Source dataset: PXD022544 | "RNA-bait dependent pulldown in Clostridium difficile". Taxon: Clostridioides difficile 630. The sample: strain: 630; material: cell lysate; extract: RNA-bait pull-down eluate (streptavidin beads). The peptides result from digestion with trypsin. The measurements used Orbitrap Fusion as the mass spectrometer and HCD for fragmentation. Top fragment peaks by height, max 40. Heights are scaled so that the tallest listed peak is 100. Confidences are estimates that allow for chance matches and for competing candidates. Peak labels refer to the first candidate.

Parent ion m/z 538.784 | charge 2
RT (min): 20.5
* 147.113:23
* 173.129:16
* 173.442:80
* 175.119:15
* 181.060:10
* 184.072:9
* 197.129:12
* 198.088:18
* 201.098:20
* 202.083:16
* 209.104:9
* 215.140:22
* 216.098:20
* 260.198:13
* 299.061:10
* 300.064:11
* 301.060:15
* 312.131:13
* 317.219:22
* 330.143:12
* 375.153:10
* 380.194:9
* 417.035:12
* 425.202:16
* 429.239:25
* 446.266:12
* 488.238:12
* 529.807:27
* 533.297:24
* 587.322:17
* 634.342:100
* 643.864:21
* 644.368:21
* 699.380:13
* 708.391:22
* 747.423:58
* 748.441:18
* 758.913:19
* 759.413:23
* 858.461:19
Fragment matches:
147.113 → y_1 +K
260.198 → y_2 +I
317.219 → y_3 +G
446.266 → y_4 +E
533.297 → y_5 +S
634.342 → y_6 +T
747.423 → y_7 +I
202.083 → b_3 +GGS
330.143 → b_4 +Q
429.239 → y_4-NH3
858.461 → y_8-NH3
184.072 → b_3-H2O
312.131 → b_4-H2O
197.129 → internal IT-H2O
198.088 → internal SQ-H2O
215.140 → internal IT
216.098 → internal SQ
375.153 → internal TSEG
Peptide call: GGSQITSEGIK [99%]
Modifications: none | Chemical formula: C44H77N13O18 | Calculated monoisotopic mass: 1075.5510 Da | Matched intensity: 51% | From protein: Transcriptional regulator, sigma-54-dependent (CD630_11860, Q18B47) | Position in protein: 650-660 | Protein's organism: Clostridioides difficile | Observed mass: 1075.553 Da